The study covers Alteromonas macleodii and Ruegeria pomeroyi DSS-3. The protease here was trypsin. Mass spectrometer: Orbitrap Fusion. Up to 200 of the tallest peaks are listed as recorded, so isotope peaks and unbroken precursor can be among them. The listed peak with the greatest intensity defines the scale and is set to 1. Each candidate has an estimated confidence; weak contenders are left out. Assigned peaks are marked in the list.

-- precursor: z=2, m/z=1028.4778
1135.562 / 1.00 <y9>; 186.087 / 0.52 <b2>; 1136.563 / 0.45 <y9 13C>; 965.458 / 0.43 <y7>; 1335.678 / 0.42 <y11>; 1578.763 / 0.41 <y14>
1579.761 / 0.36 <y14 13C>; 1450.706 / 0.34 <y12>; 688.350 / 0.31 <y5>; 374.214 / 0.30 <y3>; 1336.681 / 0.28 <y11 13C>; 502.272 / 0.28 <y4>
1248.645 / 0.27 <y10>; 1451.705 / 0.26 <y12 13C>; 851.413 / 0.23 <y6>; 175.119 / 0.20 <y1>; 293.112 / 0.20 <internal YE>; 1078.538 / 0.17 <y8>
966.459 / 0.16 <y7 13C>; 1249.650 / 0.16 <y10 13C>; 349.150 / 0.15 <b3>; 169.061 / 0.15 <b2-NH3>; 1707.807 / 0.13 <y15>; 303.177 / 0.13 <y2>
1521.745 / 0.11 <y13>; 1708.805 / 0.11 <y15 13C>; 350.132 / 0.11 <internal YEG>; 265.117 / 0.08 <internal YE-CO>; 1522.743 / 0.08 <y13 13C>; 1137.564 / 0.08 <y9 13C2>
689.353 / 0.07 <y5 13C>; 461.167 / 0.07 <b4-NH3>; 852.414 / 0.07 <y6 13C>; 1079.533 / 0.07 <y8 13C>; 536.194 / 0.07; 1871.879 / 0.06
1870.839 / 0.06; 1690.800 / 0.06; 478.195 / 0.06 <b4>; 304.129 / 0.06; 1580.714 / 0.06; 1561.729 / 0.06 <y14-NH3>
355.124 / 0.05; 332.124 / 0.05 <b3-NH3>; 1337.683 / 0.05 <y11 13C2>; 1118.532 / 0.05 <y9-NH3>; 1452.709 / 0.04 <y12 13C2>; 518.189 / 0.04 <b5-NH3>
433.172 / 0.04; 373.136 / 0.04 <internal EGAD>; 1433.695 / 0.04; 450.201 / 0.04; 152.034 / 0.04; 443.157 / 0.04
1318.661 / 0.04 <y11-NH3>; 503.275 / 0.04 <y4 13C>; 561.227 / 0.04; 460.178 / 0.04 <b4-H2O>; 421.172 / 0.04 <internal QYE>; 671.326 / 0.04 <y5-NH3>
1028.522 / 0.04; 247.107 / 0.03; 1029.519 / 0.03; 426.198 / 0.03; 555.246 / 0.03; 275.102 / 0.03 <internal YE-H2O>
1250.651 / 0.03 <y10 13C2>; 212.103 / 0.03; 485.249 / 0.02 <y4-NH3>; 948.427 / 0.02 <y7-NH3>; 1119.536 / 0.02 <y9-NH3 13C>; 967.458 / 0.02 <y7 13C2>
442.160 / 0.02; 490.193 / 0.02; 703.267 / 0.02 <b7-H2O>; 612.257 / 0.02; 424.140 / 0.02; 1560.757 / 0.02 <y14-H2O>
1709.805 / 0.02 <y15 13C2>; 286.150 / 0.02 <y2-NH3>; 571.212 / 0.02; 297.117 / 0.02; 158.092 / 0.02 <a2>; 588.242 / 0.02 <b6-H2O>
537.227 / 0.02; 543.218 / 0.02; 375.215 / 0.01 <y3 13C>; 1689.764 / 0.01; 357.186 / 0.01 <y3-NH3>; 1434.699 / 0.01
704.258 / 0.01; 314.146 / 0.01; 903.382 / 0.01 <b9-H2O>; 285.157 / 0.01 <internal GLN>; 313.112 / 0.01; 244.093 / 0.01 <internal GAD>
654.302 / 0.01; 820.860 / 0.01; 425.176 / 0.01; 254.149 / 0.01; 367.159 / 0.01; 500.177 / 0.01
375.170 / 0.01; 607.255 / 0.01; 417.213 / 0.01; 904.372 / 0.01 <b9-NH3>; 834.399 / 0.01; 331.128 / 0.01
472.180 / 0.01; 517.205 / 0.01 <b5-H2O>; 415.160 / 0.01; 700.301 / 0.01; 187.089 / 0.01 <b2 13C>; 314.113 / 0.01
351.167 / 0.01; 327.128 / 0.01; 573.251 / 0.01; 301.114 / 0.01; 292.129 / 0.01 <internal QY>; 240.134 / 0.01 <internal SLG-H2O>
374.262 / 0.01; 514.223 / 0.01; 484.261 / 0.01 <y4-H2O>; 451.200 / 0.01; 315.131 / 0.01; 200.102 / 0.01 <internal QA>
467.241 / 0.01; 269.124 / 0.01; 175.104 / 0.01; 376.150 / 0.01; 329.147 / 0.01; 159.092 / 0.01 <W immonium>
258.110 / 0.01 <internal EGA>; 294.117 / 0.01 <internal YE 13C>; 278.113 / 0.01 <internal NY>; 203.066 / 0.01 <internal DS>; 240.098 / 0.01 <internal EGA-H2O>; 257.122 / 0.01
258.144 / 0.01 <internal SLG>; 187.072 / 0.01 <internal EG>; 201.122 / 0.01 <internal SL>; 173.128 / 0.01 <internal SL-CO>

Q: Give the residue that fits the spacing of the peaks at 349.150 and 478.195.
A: The separation is 129.045, consistent with glutamate (E) at residue mass 129.043.

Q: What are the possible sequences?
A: GQYEGADSLGLNYWQAQR
Reliability: 99%
Runners-up: n/a